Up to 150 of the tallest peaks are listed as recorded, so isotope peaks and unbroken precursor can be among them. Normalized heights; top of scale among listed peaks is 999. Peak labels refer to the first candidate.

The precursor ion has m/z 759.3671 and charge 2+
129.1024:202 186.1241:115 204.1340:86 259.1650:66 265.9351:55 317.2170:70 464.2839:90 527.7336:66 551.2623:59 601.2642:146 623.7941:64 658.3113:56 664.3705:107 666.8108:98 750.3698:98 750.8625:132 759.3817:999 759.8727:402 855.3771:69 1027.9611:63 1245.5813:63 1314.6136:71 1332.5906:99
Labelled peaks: y2 +GK at 204.1340 | y3 +L at 317.2170 | y4 +F at 464.2839 | y6 +AE at 664.3705 | y10++ at 551.2623 | y12 +GS at 1245.5813 | y13 +S at 1332.5906 | y13++ at 666.8108 | b2 +GK at 186.1241 | b11++ at 527.7336 | b12++ +F at 601.2642 | b13 +L at 1314.6136 | y1-H2O at 129.1024 | y13-NH3++ at 658.3113 | prec-H2O++ at 750.3698 | prec-NH3++ at 750.8625
Top hit: GKSGSNDAHAEFLGK (prob. 99%)
Monoisotopic mass: 1516.7270 Da
Error: -4.9 ppm
Explained intensity: 48%
Bond coverage: 7 of 14
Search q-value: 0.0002
Source protein: M18 family aminopeptidase (CPZ25_005430, A0A4P9C837)
Location: 391-405
Organism: Eubacterium maltosivorans

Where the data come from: Sample source (organism): Eubacterium maltosivorans. Cleavage enzyme: trypsin. Acquisition details: instrument Orbitrap Exploris 480, fragmentation HCD.